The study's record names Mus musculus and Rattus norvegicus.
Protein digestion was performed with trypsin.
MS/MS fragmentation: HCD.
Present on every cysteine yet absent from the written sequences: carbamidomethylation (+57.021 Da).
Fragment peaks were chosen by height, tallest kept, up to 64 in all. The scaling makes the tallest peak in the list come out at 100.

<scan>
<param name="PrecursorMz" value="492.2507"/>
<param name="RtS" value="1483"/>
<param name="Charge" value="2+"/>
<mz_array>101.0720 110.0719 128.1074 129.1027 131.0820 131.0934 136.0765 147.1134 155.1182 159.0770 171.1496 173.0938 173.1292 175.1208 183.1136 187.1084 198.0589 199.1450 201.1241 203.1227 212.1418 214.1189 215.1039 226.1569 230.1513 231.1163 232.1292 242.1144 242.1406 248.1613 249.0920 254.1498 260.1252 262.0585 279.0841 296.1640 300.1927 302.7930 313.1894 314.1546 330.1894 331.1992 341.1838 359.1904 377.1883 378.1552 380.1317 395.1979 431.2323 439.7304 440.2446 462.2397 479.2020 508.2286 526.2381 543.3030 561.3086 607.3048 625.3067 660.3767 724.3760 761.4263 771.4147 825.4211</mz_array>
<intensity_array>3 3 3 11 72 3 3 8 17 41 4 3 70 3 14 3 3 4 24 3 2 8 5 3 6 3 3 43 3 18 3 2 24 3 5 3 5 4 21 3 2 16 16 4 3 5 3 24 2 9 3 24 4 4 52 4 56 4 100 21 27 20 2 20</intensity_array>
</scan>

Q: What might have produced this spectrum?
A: SATVVMM[Oxidation]TK
ID confidence: secure, 99%
Also possible: none

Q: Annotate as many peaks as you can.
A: 147.11 (y1) | 248.16 (y2) | 395.20 (y3) | 526.24 (y4) | 625.31 (y5) | 724.38 (y6) | 825.42 (y7) | 159.08 (b2) | 260.13 (b3) | 359.19 (b4) | 129.10 (y1-18) | 230.15 (y2-18) | 377.19 (y3-18) | 462.24 (y4-64) | 508.23 (y4-18) | 561.31 (y5-64) | 660.38 (y6-64) | 761.43 (y7-64) | 439.73 (y8-18^2) | 242.11 (b3-18) | 341.18 (b4-18) | 131.08 (a2) | 232.13 (a3) | 331.20 (a4) | 171.15 (int(VV-28)) | 173.09 (int(AT)) | 173.13 (int(TV-28)) | 183.11 (int(TV-18)) | 199.15 (int(VV)) | 201.12 (int(TV)) | 203.12 (int(VM-28)) | 231.12 (int(VM)) | 249.09 (int(M[Oxidation]T)) | 279.08 (int(MM[Oxidation])) | 300.19 (int(TVV)) | 378.16 (int(VMM[Oxidation])) | 380.13 (int(MM[Oxidation]T)) | 431.23 (int(TVVM)) | 479.20 (int(VMM[Oxidation]T))

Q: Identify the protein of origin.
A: Receptor-type tyrosine-protein phosphatase delta (Ptprd, Q64487, Mus musculus), residues 1448 to 1456 (shared; other genes: 2).

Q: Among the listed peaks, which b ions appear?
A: b2, b3 and b4.